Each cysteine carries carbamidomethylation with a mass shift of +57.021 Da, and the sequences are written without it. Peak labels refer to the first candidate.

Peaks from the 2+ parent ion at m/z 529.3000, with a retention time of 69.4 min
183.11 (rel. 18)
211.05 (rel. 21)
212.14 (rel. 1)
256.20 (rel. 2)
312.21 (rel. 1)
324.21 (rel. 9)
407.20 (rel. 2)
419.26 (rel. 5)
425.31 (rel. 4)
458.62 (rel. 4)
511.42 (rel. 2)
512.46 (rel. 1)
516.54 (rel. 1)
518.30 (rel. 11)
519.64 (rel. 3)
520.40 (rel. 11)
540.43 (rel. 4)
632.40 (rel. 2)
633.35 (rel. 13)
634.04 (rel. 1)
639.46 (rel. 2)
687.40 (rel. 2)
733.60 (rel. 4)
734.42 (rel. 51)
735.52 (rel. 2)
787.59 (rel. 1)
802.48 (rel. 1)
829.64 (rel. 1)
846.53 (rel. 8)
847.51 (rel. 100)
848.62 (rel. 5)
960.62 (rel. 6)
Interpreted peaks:
| m/z | ion |
|---|---|
| 256.20 | y2 +AR(+10) |
| 419.26 | y3 +Y |
| 518.30 | y4 +V |
| 633.35 | y5 +D |
| 734.42 | y6 +T |
| 847.51 | y7 +I |
| 960.62 | y8 +I |
| 211.05 | b2 +PI |
| 324.21 | b3 +I |
| 425.31 | b4 +T |
| 540.43 | b5 +D |
| 802.48 | b7 +VY |
| 183.11 | a2 |
| 520.40 | prec-18^2 |
| 735.52 | y6 13C |
| 848.62 | y7 13C |
Potential peptides: {"PIITDVYAR(+10)": "high"}
PTMs: a heavy SILAC label on R9
Molecular formula: C42[13C]6H78N8[15N]4O14
Source protein: Enolase (eno, A6QF85)
Protein's organism: Staphylococcus aureus
Observed mass: 1056.585 Da
Order taken from the database: A8-R9

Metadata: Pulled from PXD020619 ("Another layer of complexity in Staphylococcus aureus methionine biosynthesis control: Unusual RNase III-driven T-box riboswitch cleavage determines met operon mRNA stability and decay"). Taxonomy: Staphylococcus aureus subsp. aureus str. Newman. The proteins were cleaved with trypsin. Fragmentation was done with CID. Expect fragment mass errors of up to 0.5 m/z.